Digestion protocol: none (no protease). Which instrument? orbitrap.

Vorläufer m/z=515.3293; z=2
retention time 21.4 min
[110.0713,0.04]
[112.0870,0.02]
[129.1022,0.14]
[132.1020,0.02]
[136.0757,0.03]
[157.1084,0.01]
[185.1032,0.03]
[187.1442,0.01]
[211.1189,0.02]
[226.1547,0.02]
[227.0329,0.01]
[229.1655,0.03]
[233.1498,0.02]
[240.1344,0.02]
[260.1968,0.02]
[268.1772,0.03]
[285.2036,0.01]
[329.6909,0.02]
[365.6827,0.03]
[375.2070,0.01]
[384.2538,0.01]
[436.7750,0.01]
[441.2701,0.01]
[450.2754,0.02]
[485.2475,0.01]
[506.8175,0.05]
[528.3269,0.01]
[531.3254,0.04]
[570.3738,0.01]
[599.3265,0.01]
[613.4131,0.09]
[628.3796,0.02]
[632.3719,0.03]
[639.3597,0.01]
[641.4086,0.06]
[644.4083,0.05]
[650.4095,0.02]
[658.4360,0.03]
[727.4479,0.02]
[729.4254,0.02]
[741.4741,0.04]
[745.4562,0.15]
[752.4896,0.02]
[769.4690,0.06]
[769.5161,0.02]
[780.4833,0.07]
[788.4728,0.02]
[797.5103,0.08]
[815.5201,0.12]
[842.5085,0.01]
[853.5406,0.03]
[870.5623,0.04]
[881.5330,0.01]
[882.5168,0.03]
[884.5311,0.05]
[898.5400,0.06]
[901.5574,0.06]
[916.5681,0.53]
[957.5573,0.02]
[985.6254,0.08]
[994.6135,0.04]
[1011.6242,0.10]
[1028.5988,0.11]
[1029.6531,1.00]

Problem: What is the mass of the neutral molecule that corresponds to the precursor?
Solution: 1028.644 Da, i.e. (m/z − 1.00728) × 2.

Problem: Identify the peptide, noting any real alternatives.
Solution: KRTIAARTL
Chance of being right: 99%

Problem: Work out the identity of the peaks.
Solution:
132.10 y1 +L
233.15 y2 +T
531.33 y5 +AAR
644.41 y6 +I
745.46 y7 +T
901.56 y8 +R
285.20 b2 +KR
570.37 b5 +TIA
641.41 b6 +A
797.51 b7 +R
727.45 y7-H2O
884.53 y8-NH3
268.18 b2-NH3
780.48 b7-NH3
881.53 b8-NH3
441.27 b8-NH3²⁺
613.41 a6
769.52 a7
506.82 precursor-NH3²⁺
1029.65 precursor
112.09 imm(R-NH3)

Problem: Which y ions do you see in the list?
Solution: y1, y2, y5, y6, y7 and y8.

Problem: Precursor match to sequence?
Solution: Theoretical m/z 515.3300; mass error -1.4 ppm.

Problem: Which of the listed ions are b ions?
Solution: b2, b5, b6 and b7.